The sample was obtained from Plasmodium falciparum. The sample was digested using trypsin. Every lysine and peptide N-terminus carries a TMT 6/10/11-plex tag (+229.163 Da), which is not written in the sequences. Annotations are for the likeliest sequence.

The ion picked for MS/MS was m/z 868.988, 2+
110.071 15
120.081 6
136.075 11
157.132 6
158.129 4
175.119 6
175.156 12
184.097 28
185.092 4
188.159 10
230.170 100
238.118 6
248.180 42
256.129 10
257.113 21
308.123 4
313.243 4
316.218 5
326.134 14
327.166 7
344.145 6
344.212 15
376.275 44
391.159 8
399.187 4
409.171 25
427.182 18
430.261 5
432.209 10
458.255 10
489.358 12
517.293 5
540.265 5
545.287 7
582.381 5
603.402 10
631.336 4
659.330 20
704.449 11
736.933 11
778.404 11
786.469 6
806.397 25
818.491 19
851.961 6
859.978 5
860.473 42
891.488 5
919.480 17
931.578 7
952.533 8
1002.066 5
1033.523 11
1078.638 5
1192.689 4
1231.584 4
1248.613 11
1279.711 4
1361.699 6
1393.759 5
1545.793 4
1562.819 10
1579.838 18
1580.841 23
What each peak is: 376.275: y1 +K | 489.358: y2 +I | 603.402: y3 +N | 704.449: y4 +T | 818.491: y5 +N | 931.578: y6 +I | 1078.638: y7 +F | 1192.689: y8 +N | 1279.711: y9 +S | 1393.759: y10 +N | 344.212: b1 +N | 458.255: b2 +N | 545.287: b3 +S | 659.330: b4 +N | 806.397: b5 +F | 919.480: b6 +I | 1033.523: b7 +N | 1248.613: b9 +TN | 1361.699: b10 +I | 1231.584: b9-NH3 | 316.218: a1 | 430.261: a2 | 517.293: a3 | 631.336: a4 | 778.404: a5 | 891.488: a6 | 859.978: precursor-H2O++ | 860.473: precursor-NH3++ | 120.081: F immonium | 230.170: whole tag
Interpretation: NNSNFINTNIK
Probability correct: 0.99
Share of listed intensity explained: 54%
Bonds covered: 10 of 10
Source protein: RSE1/DDB1/CPSF1 C-terminal domain-containing protein (PF3D7_0513200, Q8I3X5)
Position in protein: 1190-1200
Protein's organism: Plasmodium falciparum
Observed mass: 1735.961 Da
Residues whose order the peaks leave open: none